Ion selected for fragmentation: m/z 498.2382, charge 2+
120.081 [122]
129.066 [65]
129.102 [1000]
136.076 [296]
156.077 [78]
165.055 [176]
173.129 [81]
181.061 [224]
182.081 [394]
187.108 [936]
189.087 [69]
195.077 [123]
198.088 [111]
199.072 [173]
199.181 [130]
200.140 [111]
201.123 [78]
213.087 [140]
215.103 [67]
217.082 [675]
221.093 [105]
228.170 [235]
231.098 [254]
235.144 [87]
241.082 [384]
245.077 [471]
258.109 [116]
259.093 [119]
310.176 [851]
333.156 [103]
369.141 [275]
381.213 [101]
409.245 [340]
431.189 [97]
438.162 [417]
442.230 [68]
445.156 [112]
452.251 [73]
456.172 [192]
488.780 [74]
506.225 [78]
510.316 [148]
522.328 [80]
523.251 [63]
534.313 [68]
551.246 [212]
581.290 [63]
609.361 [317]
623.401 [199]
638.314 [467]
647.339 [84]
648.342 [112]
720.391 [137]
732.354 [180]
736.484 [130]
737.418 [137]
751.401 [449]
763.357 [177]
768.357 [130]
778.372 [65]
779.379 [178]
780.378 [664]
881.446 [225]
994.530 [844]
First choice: DELGEAAKY (confident, 99%)
Modified residues: none
Theoretical neutral mass: 994.4607 Da
Bond coverage: 7 of 8
Species: Homo sapiens
Measured neutral mass: 994.462 Da
Peak annotations:
120.081 [122] ?
129.066 [65] ?
129.102 [1000] ?
136.076 [296] imm Y
156.077 [78] ?
165.055 [176] ?
173.129 [81] ?
181.061 [224] ?
182.081 [394] y1
187.108 [936] ?
189.087 [69] ?
195.077 [123] ?
198.088 [111] ?
199.072 [173] ?
199.181 [130] ?
200.140 [111] ?
201.123 [78] ?
213.087 [140] ?
215.103 [67] ?
217.082 [675] a2
221.093 [105] ?
228.170 [235] ?
231.098 [254] ?
235.144 [87] ?
241.082 [384] ?
245.077 [471] b2
258.109 [116] int(GEA)
259.093 [119] ?
310.176 [851] y2
333.156 [103] ?
369.141 [275] ?
381.213 [101] y3
409.245 [340] ?
431.189 [97] ?
438.162 [417] ?
442.230 [68] ?
445.156 [112] ?
452.251 [73] y4
456.172 [192] ?
488.780 [74] ?
506.225 [78] ?
510.316 [148] ?
522.328 [80] ?
523.251 [63] ?
534.313 [68] ?
551.246 [212] ?
581.290 [63] y5
609.361 [317] ?
623.401 [199] ?
638.314 [467] y6
647.339 [84] ?
648.342 [112] ?
720.391 [137] ?
732.354 [180] ?
736.484 [130] ?
737.418 [137] ?
751.401 [449] y7
763.357 [177] ?
768.357 [130] ?
778.372 [65] ?
779.379 [178] ?
780.378 [664] ?
881.446 [225] ?
994.530 [844] ?
Probable second peptide in the scan: EEQSIVKY, charge 2, m/z 498.26; its peaks: b2 259.093, y3 409.245, y4 522.328, y5 609.361, y6 737.418

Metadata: Sample: Homo sapiens. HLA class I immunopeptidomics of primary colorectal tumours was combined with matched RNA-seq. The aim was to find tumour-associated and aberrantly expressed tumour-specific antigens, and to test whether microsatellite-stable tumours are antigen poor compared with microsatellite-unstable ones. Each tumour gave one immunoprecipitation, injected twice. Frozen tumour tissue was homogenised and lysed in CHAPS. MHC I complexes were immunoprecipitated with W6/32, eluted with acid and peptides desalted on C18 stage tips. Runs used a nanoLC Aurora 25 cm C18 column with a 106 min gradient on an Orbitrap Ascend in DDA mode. Sample conditions: material: primary tumor tissue (large intestine); clinical group: colorectal adenocarcinoma; extract: HLA class I peptides (W6/32 immunoprecipitation). No protease was added before measurement. Instrument: Orbitrap Ascend.